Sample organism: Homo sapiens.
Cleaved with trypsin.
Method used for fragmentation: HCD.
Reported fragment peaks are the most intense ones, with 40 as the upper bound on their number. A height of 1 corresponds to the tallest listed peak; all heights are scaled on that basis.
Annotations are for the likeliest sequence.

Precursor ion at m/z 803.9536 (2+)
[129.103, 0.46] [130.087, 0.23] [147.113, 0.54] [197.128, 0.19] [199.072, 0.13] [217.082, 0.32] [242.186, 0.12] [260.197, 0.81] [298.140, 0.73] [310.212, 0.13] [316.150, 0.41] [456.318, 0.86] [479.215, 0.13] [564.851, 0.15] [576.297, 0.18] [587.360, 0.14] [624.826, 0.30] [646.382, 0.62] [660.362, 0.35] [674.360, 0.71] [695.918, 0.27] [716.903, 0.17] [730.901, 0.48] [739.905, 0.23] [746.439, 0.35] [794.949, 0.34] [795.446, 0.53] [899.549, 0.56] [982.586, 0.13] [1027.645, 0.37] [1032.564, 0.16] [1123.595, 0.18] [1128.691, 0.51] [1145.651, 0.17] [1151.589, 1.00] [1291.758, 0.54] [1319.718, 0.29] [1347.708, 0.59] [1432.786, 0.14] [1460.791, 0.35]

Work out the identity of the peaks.
y_1-H2O (129.103); y_1-NH3 (130.087); y_1 (147.113); int PV (197.128); b_2-H2O (199.072); b_2 (217.082); y_2-H2O (242.186); y_2 (260.197); b_3-H2O (298.140); int PVL (310.212); b_3 (316.150); y_4 (456.318); b_4 (479.215); y_10(2+) (564.851); b_10(2+) (576.297); y_5 (587.360); b_11(2+) (624.826); y_11(2+) (646.382); b_12(2+) (674.360); y_12(2+) (695.918); b_13(2+) (730.901); y_13(2+) (746.439); precursor-H2O(2+) (794.949); precursor-NH3(2+) (795.446); y_8 (899.549); y_9 (1027.645); a_10 (1123.595); y_10 (1128.691); b_10 (1151.589); y_11 (1291.758); a_12 (1319.718); b_12 (1347.708); b_13 (1460.791)

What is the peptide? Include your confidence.
#1 DTVYTKGRVMPVLK, confident

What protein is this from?
Beta-casein (CSN2, P05814), residues 106 to 119.

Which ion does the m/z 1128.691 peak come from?
The m/z 1128.691 peak is y_10, meaning the last 10 residues (TKGRVMPVLK), charge 1+.